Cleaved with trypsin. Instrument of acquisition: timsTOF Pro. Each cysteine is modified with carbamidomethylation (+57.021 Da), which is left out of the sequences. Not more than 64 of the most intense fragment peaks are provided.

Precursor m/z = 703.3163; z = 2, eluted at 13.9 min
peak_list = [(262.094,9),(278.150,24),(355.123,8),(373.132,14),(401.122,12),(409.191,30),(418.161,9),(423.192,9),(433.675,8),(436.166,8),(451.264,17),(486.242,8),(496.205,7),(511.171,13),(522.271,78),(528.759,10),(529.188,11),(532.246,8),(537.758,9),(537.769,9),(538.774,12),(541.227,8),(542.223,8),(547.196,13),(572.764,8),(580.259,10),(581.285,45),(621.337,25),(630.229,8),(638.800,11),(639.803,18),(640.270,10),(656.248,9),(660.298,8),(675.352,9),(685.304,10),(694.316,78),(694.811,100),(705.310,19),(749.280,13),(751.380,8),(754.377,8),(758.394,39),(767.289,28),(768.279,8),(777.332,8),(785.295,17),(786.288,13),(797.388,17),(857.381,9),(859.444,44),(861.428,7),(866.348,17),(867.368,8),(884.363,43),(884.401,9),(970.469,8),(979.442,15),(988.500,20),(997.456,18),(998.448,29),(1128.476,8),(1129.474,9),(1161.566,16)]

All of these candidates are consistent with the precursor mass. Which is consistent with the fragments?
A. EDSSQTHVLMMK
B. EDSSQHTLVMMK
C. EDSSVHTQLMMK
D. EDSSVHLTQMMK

A: EDSSQTHVLMMK. The b and y ion matches total 14 for A, 11 for B, 10 for C and 8 for D.

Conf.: near certain, 99%
What each peak is: 278.150 y2 | 401.122 b4-H2O | 409.191 y3 | 433.675 b8-H2O++ | 451.264 int. THVL | 522.271 y4 | 528.759 y9-H2O++ | 529.188 b5-H2O | 537.769 y9++ | 547.196 b5 | 572.764 y10-NH3++ | 581.285 y10++ | 621.337 y5 | 630.229 b6-H2O | 638.800 y11++ | 694.316 parent-H2O++ | 694.811 parent-NH3++ | 758.394 y6 | 767.289 b7-H2O | 768.279 b7-NH3 | 785.295 b7 | 859.444 y7 | 866.348 b8-H2O | 884.363 b8 | 970.469 y8-NH3 | 979.442 b9-H2O | 997.456 b9 | 1128.476 b10 | 1129.474 b10 isotope | 1161.566 y10